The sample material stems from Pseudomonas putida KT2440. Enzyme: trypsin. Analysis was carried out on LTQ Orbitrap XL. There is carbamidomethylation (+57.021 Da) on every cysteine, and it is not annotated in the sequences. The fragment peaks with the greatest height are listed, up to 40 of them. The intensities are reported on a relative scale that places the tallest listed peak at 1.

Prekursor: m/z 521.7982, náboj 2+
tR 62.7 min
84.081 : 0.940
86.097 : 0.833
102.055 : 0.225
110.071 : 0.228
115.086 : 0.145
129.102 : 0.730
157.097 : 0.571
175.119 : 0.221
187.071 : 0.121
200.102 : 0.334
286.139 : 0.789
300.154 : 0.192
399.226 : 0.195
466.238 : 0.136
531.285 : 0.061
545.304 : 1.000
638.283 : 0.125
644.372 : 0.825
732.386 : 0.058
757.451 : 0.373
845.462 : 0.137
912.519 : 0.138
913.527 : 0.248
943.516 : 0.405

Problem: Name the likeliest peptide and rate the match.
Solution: VGELVANAAAK, strong, 90%

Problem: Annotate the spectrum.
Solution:
mz,ion
545.304,y6
644.372,y7 +V
757.451,y8 +L
943.516,y10 +GE
157.097,b2 +VG
286.139,b3 +E
399.226,b4 +L
129.102,a2
187.071,GE internal
300.154,GEL internal
84.081,imm(K-NH3)
86.097,imm(L/I)
102.055,imm(E)

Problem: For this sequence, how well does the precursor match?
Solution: theoretical_mz=521.7982; error=0.0 ppm.

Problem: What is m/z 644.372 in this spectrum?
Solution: m/z 644.372 is identified as y7, representing the last 7 residues (VANAAAK), charge 1+.

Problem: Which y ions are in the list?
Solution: y6, y7, y8 and y10.